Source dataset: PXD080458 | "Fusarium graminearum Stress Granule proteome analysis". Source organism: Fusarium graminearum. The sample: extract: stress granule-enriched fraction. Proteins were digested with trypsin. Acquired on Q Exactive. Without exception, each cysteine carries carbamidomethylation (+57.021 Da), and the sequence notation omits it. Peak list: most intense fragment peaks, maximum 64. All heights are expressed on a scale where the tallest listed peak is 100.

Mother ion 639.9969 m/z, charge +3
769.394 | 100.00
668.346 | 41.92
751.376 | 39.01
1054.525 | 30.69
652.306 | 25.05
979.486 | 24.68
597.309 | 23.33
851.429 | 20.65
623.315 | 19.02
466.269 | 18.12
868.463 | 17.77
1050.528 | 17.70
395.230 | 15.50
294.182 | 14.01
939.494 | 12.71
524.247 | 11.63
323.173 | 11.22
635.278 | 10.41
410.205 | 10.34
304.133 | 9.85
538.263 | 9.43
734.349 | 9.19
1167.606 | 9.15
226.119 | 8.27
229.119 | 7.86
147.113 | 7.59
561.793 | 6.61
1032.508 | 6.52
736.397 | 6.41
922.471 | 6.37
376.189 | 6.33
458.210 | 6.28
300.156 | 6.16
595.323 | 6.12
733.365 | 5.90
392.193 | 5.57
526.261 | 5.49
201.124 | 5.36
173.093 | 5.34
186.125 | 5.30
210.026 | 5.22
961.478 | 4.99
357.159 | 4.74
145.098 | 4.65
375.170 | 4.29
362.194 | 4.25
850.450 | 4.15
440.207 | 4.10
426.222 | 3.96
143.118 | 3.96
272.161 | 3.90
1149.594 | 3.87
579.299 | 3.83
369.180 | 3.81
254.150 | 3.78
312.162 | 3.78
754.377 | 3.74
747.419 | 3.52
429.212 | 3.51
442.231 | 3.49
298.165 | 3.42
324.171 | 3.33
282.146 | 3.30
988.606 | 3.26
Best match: AGPPSQNVLDAVTAMATFK
Conf.: confident
Close rivals: nothing close
Molecular formula: C84H136N22O27S; Precursor error: +1.2 ppm; From protein: MFS maltose permease (FUG_LOCUS392088, A0A4U9F0J8); Taxon: Gibberella zeae; Measured neutral mass: 1916.969 Da
Labelled peaks:
ion	m/z
y1	147.113
y2	294.182
y3	395.230
y4	466.269
y5	597.309
y6	668.346
y7	769.394
y8	868.463
y9	939.494
y10	1054.525
y11	1167.606
b3	226.119
b4	323.173
b5	410.205
b6	538.263
b7	652.306
b8	751.376
b10	979.486
b11	1050.528
b12	1149.594
y5-H2O	579.299
y8-H2O	850.450
y8-NH3	851.429
y8-NH3++	426.222
y9-NH3	922.471
b5-H2O	392.193
b7-NH3	635.278
b8-H2O	733.365
b8-NH3	734.349
b10-H2O	961.478
b11-H2O	1032.508
int TA-CO	145.098
int TA	173.093
int VT	201.124
int LD	229.119
int AVT-H2O	254.150
int AVT	272.161
int PPS	282.146
int LDA	300.156
int TAM	304.133
int TAMA	375.170
int SQNV	429.212
int NVLD	442.231
int PPSQN	524.247
int PSQNV	526.261
int PPSQNV	623.315